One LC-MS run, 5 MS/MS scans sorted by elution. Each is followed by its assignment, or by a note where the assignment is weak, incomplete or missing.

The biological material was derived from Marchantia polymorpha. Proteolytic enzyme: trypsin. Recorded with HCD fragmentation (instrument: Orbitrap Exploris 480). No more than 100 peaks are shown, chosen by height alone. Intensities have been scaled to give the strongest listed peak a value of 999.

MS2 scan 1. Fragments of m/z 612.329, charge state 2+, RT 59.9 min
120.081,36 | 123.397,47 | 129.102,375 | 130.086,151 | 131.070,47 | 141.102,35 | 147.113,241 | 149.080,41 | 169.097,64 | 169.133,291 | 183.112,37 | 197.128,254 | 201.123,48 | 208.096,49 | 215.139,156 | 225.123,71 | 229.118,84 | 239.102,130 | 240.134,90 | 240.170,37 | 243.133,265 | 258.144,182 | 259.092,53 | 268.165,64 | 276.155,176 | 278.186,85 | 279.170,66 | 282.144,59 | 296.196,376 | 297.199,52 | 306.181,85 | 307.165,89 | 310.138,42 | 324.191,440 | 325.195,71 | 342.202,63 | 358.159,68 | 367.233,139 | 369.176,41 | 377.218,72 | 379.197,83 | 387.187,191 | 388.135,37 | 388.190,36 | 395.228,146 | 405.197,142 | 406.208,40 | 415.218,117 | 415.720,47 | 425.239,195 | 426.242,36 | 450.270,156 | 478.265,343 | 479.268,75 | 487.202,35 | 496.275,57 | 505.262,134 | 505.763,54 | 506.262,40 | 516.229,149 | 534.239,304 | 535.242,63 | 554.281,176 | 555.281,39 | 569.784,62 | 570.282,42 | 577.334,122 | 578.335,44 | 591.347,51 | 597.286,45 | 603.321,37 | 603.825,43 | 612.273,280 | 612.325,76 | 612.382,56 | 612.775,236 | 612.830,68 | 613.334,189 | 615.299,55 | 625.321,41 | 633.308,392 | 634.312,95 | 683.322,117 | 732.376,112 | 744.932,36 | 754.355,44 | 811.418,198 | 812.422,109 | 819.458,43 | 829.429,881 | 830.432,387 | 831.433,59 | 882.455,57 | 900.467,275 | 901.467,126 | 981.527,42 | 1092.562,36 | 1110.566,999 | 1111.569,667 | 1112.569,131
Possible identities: {"LE(-h2o)VAPVVEEEK": "weak, 55%"}
Assigned peaks: 129.102 y1-H2O+, 130.086 y1-NH3+, 141.102 AP-CO internal, 147.113 y1+, 169.097 AP internal, 197.128 a2+, 201.123 VE-CO internal, 225.123 b2+, 229.118 VE internal, 258.144 y2-H2O+, 259.092 EE internal, 268.165 VAP internal, 276.155 y2+, 282.144 E(-h2o)VA internal, 296.196 a3+, 297.199 a3+ isotope, 306.181 b3-H2O+, 324.191 b3+, 325.195 b3+ isotope, 358.159 VEE internal, 367.233 a4+, 377.218 b4-H2O+, 379.197 E(-h2o)VAP internal, 387.187 y3-H2O+, 388.135 EEE internal, 388.190 y3-H2O+ isotope, 395.228 b4+, 405.197 y3+, 406.208 y7-H2O++, 415.218 y7++, 415.720 y7++ isotope, 425.239 PVVE internal, 426.242 PVVE internal isotope, 487.202 VEEE internal, 516.229 y4-H2O+, 534.239 y4+, 535.242 y4+ isotope, 554.281 PVVEE internal, 555.281 PVVEE internal isotope, 591.347 b6+, 603.321 prec-H2O++, 603.825 prec-H2O++ isotope, 612.325 prec++, 612.830 prec++ isotope, 615.299 y5-H2O+, 633.308 y5+, 634.312 y5+ isotope, 683.322 PVVEEE internal, 732.376 y6+, 811.418 y7-H2O+, 812.422 y7-H2O+ isotope, 819.458 b8+, 829.429 y7+, 830.432 y7+ isotope, 831.433 y7+ 2nd isotope, 882.455 y8-H2O+, 900.467 y8+, 901.467 y8+ isotope, 981.527 y9-H2O+, 1092.562 y10-H2O+, 1110.566 y10+, 1111.569 y10+ isotope, 1112.569 y10+ 2nd isotope

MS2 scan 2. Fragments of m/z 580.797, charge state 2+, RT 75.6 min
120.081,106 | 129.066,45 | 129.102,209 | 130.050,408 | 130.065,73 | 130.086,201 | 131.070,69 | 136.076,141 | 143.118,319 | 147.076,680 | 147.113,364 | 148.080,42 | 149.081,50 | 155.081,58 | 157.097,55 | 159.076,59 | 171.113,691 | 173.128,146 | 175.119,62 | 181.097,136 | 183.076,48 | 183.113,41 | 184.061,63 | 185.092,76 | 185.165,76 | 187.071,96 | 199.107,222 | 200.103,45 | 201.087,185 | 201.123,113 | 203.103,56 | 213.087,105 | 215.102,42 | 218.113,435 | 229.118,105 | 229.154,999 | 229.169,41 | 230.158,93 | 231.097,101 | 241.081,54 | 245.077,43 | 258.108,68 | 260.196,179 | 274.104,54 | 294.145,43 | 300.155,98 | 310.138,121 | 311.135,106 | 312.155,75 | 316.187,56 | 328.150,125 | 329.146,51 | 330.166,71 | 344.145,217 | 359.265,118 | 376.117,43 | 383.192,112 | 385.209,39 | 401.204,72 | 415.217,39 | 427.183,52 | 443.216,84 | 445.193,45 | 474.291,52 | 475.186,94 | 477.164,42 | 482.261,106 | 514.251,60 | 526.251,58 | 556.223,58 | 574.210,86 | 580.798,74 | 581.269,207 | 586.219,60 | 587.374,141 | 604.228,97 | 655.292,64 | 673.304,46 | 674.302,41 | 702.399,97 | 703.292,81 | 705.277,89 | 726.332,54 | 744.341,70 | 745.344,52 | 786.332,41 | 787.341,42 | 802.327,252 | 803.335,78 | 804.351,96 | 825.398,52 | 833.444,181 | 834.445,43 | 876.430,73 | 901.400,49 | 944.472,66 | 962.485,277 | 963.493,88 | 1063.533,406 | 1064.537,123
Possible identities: {"PTEMDLDVIK": "very strong, 99%"}
Modifications: none
Chemical formula: C50H85N11O18S
Matched intensity: 39%
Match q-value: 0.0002
Peptide ends: one end was not made by the enzyme
Residues whose order the peaks leave open: none
Assigned peaks: 129.102 y1-H2O+, 130.086 y1-NH3+, 147.113 y1+, 171.113 a2+, 181.097 b2-H2O+, 199.107 b2+, 260.196 y2+, 300.155 a3+, 310.138 b3-H2O+, 328.150 b3+, 344.145 DLD internal, 359.265 y3+, 376.117 EMD internal, 443.216 DLDV internal, 474.291 y4+, 475.186 MDLD internal, 477.164 TEMD internal, 580.798 prec++, 587.374 y5+, 702.399 y6+, 802.327 b7+, 803.335 b7+ isotope, 833.444 y7+, 834.445 y7+ isotope, 901.400 b8+, 944.472 y8-H2O+, 962.485 y8+, 963.493 y8+ isotope, 1063.533 y9+, 1064.537 y9+ isotope

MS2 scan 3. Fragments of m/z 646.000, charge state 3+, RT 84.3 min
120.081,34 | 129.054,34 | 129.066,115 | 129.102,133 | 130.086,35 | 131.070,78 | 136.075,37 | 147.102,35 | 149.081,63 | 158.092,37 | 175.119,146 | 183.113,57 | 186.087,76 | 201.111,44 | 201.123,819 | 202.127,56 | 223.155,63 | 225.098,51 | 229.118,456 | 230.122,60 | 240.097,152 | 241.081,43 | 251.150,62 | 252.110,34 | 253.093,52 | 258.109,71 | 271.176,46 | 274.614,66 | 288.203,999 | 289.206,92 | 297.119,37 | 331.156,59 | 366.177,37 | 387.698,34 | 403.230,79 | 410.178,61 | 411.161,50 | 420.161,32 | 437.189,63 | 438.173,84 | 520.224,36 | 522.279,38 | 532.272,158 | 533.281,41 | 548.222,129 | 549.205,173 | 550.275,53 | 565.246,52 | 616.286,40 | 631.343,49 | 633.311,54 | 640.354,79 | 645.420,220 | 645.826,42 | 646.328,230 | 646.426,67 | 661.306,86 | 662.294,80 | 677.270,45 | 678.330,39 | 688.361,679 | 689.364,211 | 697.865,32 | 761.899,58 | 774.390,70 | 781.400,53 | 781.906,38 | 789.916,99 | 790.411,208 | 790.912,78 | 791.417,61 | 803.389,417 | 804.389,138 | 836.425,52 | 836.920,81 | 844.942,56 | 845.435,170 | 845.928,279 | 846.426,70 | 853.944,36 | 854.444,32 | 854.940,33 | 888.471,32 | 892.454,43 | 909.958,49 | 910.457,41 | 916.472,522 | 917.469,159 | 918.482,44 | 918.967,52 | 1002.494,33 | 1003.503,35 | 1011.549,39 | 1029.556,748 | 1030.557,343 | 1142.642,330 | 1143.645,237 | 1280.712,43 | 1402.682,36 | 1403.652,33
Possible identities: {"VEQGGAN(deam)HILLDGVEDLR": "moderate, 75%", "VEQGGANHILLDGVEDLR selected as M+1": "very weak, 10%"}
Deamidation and a 13C precursor both add about 1 Da.
Assigned peaks, taking the likeliest candidate: 129.066 GA internal, 158.092 y1-NH3+, 175.119 y1+, 186.087 QG internal, 201.123 a2+, 202.127 a2+ isotope, 223.155 HI-CO internal, 225.098 N(deam)H-CO internal, 229.118 b2+, 230.122 b2+ isotope, 240.097 EQ-H2O internal, 251.150 HI internal, 253.093 N(deam)H internal, 258.109 EQ internal, 271.176 y2-NH3+, 288.203 y2+, 289.206 y2+ isotope, 366.177 N(deam)HI internal, 403.230 y3+, 532.272 y4+, 631.343 y5+, 640.354 y11++, 688.361 y6+, 689.364 y6+ isotope, 697.865 y12++, 761.899 y14++, 781.400 y15-H2O++, 781.906 y15-H2O++ isotope, 790.411 y15++, 790.912 y15++ isotope, 791.417 y15++ 2nd isotope, 803.389 y7+, 804.389 y7+ isotope, 845.435 y16-H2O++, 845.928 y16-NH3++, 846.426 y16-NH3++ isotope, 909.958 y17-H2O++, 910.457 y17-H2O++ isotope, 916.472 y8+, 917.469 y8+ isotope, 1002.494 b10-H2O+, 1003.503 b10-H2O+ isotope, 1011.549 y9-H2O+, 1029.556 y9+, 1030.557 y9+ isotope, 1142.642 y10+, 1143.645 y10+ isotope

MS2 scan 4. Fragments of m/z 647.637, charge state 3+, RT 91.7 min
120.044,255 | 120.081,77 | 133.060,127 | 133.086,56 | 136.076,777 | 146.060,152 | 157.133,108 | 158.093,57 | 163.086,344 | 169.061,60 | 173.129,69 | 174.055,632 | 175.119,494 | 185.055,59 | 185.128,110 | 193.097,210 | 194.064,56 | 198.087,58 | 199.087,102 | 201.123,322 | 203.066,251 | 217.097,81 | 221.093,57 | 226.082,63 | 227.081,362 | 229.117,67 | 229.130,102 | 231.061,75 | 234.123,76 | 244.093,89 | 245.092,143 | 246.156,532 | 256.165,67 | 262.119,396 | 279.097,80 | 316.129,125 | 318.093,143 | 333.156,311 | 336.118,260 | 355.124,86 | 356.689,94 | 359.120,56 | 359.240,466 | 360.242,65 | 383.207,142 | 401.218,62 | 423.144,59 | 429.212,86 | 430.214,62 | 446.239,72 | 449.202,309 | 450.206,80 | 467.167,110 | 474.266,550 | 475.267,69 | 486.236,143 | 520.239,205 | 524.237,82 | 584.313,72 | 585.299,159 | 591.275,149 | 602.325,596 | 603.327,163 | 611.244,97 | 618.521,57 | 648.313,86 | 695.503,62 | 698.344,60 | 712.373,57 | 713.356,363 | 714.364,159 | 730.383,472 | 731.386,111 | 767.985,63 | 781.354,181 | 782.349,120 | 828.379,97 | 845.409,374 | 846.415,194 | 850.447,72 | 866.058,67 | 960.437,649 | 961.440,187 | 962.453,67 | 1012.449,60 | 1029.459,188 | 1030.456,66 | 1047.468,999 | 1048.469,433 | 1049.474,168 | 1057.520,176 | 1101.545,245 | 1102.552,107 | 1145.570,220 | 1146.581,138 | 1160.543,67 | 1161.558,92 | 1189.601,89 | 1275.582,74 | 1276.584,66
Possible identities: {"W(kyn)AALGYDISDDQQDIAR": "strong, 90%"}
Modifications: oxidation to kynurenine on W1
Chemical formula: C83H125N23O31
Matched intensity: 71%
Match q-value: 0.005
Residues whose order the peaks leave open: W1-A2, G5-Y6
Assigned peaks: 136.076 immonium Y, 157.133 AL-CO internal, 158.093 y1-NH3+, 163.086 a1+, 173.129 IS-CO internal, 175.119 y1+, 185.055 SD-H2O internal, 185.128 AL internal, 193.097 GY-CO internal, 201.123 IS internal, 203.066 SD internal, 221.093 GY internal, 229.117 DI internal, 229.130 y2-NH3+, 231.061 DD internal, 234.123 a2+, 244.093 DQ internal, 246.156 y2+, 256.165 AAL internal, 262.119 b2+, 279.097 YD internal, 318.093 SDD internal, 333.156 b3+, 336.118 GYD internal, 356.689 y6-H2O++, 359.120 DDQ internal, 359.240 y3+, 360.242 y3+ isotope, 446.239 b4+, 449.202 LGYD internal, 450.206 LGYD internal isotope, 474.266 y4+, 475.267 y4+ isotope, 524.237 y9++, 584.313 y5-H2O+, 585.299 y5-NH3+, 602.325 y5+, 603.327 y5+ isotope, 712.373 y6-H2O+, 713.356 y6-NH3+, 714.364 y6-NH3+ isotope, 730.383 y6+, 731.386 y6+ isotope, 781.354 b7+, 828.379 y7-NH3+, 845.409 y7+, 846.415 y7+ isotope, 960.437 y8+, 961.440 y8+ isotope, 1029.459 y9-H2O+, 1030.456 y9-H2O+ isotope, 1047.468 y9+, 1048.469 y9+ isotope, 1049.474 y9+ 2nd isotope, 1160.543 y10+, 1275.582 y11+, 1276.584 y11+ isotope

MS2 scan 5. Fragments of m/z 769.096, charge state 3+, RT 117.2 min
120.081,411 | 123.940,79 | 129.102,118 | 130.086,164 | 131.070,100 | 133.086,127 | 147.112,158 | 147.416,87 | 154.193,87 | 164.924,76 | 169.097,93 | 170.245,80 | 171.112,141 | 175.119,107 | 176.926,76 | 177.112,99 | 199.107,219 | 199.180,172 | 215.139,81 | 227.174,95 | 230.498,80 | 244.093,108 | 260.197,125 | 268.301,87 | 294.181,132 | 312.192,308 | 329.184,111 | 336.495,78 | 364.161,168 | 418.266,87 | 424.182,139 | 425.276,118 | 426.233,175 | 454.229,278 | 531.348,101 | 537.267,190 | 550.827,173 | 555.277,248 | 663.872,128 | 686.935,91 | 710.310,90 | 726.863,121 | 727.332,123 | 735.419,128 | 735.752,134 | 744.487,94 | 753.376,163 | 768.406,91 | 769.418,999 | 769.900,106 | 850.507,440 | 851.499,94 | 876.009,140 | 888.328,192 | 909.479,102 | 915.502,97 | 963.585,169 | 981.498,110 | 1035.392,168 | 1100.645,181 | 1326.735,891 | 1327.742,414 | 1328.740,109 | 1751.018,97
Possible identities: {"TPN(deam)GAIPTIIPEHIGVYLGTLK": "strong, 90%"}
Modifications: deamidation on N3
Chemical formula: C107H173N25O31
Matched intensity: 59%
Residues whose order the peaks leave open: N3-I6, P7-T8, P11-E12, G15-Y17, G19-T20
Assigned peaks: 129.102 y1-H2O+, 130.086 y1-NH3+, 147.112 y1+, 171.112 a2+, 199.107 b2+, 199.180 II-CO internal, 215.139 TI internal, 227.174 II internal, 244.093 N(deam)GA internal, 260.197 y2+, 294.181 IPT-H2O internal, 312.192 IPT internal, 364.161 PEH internal, 418.266 y4+, 424.182 b5-H2O+, 425.276 IPTI internal, 454.229 PN(deam)GAI internal, 531.348 y5+, 537.267 b6-H2O+, 550.827 y10++, 555.277 b6+, 663.872 y12++, 735.419 y21+++, 735.752 y21+++ isotope, 753.376 b8+, 850.507 y8+, 876.009 y16++, 963.585 y9+, 1100.645 y10+, 1326.735 y12+, 1327.742 y12+ isotope, 1328.740 y12+ 2nd isotope, 1751.018 y16+